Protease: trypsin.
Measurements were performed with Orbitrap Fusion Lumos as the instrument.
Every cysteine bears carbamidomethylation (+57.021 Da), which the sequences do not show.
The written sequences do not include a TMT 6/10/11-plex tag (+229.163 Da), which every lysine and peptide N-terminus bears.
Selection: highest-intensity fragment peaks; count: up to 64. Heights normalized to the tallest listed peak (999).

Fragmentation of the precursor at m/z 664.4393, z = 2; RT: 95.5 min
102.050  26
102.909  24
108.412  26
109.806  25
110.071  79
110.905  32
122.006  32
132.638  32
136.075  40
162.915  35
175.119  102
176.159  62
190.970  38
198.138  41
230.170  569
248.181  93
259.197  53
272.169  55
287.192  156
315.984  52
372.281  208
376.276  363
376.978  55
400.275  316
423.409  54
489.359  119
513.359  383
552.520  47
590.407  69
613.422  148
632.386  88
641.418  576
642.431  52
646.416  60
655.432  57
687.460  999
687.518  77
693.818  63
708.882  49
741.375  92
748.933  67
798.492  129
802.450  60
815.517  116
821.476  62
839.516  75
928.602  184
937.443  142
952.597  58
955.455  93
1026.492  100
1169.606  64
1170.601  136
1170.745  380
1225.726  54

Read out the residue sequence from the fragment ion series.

In neutral form, the 2+ precursor at m/z 664.4393 has a mass of 1326.864 Da.

Take water plus a proton (19.018) as the start and read the y series from the C-terminus:
y1 376.276: +357.258 = K(+229.16)
y2 489.359: +113.083 = L/I
y3 590.407: +101.048 = T
y4 687.460: +97.053 = P
y5 815.517: +128.057 = Q
y6 928.602: +113.085 = L/I
From the final y ion to the full peptide (MH+): 399.27 = a gap that may be A + V, or G + L/I, after taking off the terminal +229.16 (this step gives no order)

Reading from the N-terminal end, the b series starts at a proton (1.007):
b1 287.192: +286.185 = G with the terminal +229.16
b2 400.275: +113.083 = L/I
b3 513.359: +113.084 = L/I
b4 641.418: +128.059 = Q
b6 839.516: +198.098 = a gap that may be P + T (this step gives no order)
b7 952.597: +113.081 = L/I
Final b -> MH+ less water: 357.26 = K(+229.16)

For the matched peptide, GILQPTLK, the calculated mass is 1326.864 Da. The masses do not tell L from I, so that choice is not read from the ladders.

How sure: 99%
Peak labels:
* 230.17 = cleaved tag
* 259.20 = a1
* 287.19 = b1
* 372.28 = a2
* 376.28 = y1
* 400.28 = b2
* 489.36 = y2
* 513.36 = b3
* 590.41 = y3
* 613.42 = a4
* 641.42 = b4
* 655.43 = parent-H2O++
* 687.46 = y4
* 798.49 = y5-NH3
* 815.52 = y5
* 839.52 = b6
* 928.60 = y6
* 952.60 = b7